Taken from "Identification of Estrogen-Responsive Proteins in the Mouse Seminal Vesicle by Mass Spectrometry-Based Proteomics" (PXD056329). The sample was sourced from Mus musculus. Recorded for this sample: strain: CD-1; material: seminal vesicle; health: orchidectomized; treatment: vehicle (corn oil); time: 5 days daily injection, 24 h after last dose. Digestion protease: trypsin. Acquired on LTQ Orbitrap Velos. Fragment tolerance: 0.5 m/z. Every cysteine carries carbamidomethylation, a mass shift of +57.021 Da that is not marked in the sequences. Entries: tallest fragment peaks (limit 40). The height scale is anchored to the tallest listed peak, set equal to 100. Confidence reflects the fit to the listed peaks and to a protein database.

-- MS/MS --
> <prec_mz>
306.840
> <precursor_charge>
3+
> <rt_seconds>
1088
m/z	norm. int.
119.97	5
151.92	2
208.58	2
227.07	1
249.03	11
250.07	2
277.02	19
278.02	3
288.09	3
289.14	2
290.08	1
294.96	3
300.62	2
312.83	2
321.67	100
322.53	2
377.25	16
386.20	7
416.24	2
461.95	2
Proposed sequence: FEPEKLR
P(correct): 98%
Monoisotopic mass: 917.4971 Da | Intensity explained: 84% | Bond coverage: 3 of 6 | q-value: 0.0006 | Taxon: Mus musculus | Precursor neutral mass: 917.498 Da
Peak identities: 288.09 (y2+), 321.67 (y5++), 386.20 (y6++), 277.02 (b2+), 377.25 (y6-H2O++), 249.03 (a2+)